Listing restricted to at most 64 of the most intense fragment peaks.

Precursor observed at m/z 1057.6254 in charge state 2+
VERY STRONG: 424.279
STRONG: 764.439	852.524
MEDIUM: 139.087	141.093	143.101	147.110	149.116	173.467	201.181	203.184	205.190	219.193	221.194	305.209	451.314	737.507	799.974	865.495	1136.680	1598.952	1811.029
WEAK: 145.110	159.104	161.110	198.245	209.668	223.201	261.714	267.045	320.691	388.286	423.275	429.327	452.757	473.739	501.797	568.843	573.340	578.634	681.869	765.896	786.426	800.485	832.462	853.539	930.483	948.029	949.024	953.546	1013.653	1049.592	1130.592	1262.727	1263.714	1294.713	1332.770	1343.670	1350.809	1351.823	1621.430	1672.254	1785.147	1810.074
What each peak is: [(451.314, "y1+ +K(itraq8)"), (764.439, "y4+ +PSE"), (737.507, "b1+ +(itraq8)-K(itraq8)"), (1136.680, "b5+"), (568.843, "b5++"), (1350.809, "b7+ +IT"), (305.209, "tag ion"), (1351.823, "b7+ isotope")]
Likeliest peptide: (itraq8)-K(itraq8)DGLNITPSEK(itraq8) (99%)
PTMs: an iTRAQ 8-plex tag on the N-terminus, an iTRAQ 8-plex tag on K1 and an iTRAQ 8-plex tag on K11; Monoisotopic mass: 2113.2511 Da; Matched intensity: 16%; Cleavages seen: 4 of 10

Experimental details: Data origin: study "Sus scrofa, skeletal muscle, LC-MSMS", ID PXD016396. Sampled organism(s): Sus scrofa domesticus. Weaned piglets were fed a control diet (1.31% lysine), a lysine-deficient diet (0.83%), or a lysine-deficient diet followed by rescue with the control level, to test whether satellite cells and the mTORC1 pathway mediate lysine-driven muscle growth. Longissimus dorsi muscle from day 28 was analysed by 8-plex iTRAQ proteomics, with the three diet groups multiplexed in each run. Cleaved with trypsin. Which instrument and fragmentation? Orbitrap Fusion and HCD.